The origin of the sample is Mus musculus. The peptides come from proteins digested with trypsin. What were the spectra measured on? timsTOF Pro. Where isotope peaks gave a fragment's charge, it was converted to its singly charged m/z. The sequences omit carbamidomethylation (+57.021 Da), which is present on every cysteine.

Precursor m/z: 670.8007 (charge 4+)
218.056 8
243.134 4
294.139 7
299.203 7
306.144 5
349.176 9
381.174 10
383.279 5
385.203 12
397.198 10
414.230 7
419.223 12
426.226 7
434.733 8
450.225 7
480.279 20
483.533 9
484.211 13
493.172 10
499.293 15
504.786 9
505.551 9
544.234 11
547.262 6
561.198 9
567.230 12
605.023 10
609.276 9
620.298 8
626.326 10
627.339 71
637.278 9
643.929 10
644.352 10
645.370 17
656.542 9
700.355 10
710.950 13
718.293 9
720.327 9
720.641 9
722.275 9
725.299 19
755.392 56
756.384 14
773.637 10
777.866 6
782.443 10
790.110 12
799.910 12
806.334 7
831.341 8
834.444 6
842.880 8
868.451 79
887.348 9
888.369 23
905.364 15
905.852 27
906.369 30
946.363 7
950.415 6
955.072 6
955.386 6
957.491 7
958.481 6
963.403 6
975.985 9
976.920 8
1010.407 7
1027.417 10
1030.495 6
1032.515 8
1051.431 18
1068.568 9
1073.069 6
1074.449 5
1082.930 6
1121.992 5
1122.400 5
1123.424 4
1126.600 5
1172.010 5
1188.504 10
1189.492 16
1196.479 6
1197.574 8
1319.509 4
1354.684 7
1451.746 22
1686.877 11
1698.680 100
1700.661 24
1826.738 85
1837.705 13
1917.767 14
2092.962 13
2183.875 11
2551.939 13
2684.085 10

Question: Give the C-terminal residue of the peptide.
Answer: Arginine, written R.

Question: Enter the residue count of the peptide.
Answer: Length: 22 residues.

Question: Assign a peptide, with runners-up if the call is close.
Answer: PISSIEQVQSYMEHYCNNSTHR, 99%

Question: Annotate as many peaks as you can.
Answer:
1698.680,y13+
1826.738,y14+
627.339,b6+
755.392,b7+
888.369,y7+
480.279,b5-H2O+
1051.431,y8+
905.364,y14-NH3++
385.203,b4+
1027.417,y16++
1188.504,y9+
483.533,y11+++
976.920,b16++
806.334,y12++
1082.930,y17-H2O++
963.403,y15++

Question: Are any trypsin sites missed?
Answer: There are none.

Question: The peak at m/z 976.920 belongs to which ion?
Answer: m/z 976.920 is due to b16++, that is, the first 16 residues (PISSIEQVQSYMEHYC), charge 2+.

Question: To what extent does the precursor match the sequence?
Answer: m/z calculated: 670.8024. Resulting error: -2.6 ppm.